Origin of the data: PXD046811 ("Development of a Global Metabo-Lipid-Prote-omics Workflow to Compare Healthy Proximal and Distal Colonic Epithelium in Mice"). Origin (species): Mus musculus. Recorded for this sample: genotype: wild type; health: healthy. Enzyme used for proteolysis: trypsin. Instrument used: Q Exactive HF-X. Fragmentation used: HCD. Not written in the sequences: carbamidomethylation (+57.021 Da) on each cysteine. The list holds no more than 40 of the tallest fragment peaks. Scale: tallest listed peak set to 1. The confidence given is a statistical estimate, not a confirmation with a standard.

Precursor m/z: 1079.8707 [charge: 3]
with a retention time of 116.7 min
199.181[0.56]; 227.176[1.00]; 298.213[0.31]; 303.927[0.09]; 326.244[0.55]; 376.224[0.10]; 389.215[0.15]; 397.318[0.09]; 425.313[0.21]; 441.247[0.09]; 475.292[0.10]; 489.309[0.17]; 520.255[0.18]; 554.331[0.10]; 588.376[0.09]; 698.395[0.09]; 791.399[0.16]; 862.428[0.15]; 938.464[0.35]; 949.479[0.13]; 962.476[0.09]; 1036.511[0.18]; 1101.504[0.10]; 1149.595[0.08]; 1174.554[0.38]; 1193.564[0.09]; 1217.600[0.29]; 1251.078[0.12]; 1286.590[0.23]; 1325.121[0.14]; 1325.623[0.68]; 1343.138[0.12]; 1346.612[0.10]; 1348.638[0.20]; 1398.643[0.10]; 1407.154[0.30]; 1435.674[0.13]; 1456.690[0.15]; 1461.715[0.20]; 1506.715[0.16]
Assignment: LLVVYPWTQ(deam)RYFDSFGDLSSASAIMGNAK
Confidence: 75%
Measured neutral mass: 3236.590 Da
Interpreted peaks:
mz,ion
389.215,y(4)
520.255,y(5) +M
949.479,y(10)
1036.511,y(11) +S
1149.595,y(12) +L
1325.623,y(24)++
1407.154,y(25)++ +Y
1456.690,y(26)++ +V
227.176,b(2) +LL
326.244,b(3) +V
425.313,b(4) +V
588.376,b(5) +Y
1398.643,y(25)-NH3++
199.181,a(2)
397.318,a(4)
475.292,int(LVVY)